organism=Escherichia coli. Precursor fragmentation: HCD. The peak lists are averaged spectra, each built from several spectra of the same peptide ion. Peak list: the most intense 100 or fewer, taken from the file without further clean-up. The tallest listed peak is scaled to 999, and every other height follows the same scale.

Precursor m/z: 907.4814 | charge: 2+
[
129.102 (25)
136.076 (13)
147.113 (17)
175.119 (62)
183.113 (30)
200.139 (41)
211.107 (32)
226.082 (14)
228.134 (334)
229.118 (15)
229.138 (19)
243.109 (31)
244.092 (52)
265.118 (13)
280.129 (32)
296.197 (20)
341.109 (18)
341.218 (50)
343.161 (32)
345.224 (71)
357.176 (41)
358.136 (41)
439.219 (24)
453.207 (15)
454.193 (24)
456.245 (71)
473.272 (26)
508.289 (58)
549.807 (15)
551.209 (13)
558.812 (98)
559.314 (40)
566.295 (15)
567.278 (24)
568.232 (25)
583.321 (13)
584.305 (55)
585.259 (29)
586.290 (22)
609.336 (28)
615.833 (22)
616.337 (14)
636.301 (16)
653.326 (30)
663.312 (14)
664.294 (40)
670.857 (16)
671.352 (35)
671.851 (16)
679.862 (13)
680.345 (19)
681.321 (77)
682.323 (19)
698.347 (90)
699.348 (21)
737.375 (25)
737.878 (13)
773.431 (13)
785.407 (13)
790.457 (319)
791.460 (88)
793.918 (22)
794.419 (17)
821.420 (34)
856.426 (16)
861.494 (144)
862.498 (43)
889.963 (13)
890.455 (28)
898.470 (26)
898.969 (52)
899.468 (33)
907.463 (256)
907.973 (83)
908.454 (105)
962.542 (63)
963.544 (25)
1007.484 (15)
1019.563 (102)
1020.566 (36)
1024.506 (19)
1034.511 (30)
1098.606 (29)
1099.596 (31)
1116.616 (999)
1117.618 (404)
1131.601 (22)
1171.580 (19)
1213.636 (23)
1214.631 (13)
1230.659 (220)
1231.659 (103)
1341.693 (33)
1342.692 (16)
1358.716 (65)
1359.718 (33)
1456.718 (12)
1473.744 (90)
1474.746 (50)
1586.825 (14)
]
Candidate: LNIDQNPGTAPKYGIRG
Estimated probability: 0.99
Other candidates: n/a
PTMs: none
Protein: Thioredoxin 1 (trxA, P0AA25)
Protein positions: 59-75
Protein's organism: Escherichia coli
Residues the ladder does not order: L1-N2, P11-G14, I15-G17
Annotation: y3 at 345.224, y7 at 790.457, y8 at 861.494, y9 at 962.542, y10 at 1019.563, y11 at 1116.616, y11^2 at 558.812, y12 at 1230.659, y12^2 at 615.833, y13 at 1358.716, y13^2 at 679.862, y14 at 1473.744, y14^2 at 737.375, y15 at 1586.825, y15^2 at 793.918, b2 at 228.134, b3 at 341.218, b4 at 456.245, b5 at 584.305, b6 at 698.347, b10 at 1024.506, y7-NH3 at 773.431, y11-H2O at 1098.606, y11-NH3 at 1099.596, y11-H2O^2 at 549.807, y12-NH3 at 1213.636, y13-NH3 at 1341.693, y13-H2O^2 at 670.857, y13-NH3^2 at 671.352, y14-NH3 at 1456.718, y15-NH3^2 at 785.407, b2-NH3 at 211.107, b4-NH3 at 439.219, b5-H2O at 566.295, b5-NH3 at 567.278, b6-NH3 at 681.321, b10-NH3 at 1007.484, a2 at 200.139, parent-H2O^2 at 898.470, parent-NH3^2 at 898.969, int. ID at 229.118, int. QN at 243.109, int. DQ at 244.092, int. NID at 343.161, int. IDQ at 357.176, int. DQN at 358.136, immonium Y at 136.076, b2+i at 229.138, y11^2+i at 559.314, y12^2+i at 616.337, y13-NH3^2+i at 671.851, b6-NH3+i at 682.323, b6+i at 699.348, y14^2+i at 737.878, y7+i at 791.460, y15^2+i at 794.419, y8+i at 862.498, parent-NH3^2+i at 899.468, y9+i at 963.544, y10+i at 1020.566, y11+i at 1117.618, y12-NH3+i at 1214.631, y12+i at 1231.659, y13-NH3+i at 1342.692, y13+i at 1359.718, y14+i at 1474.746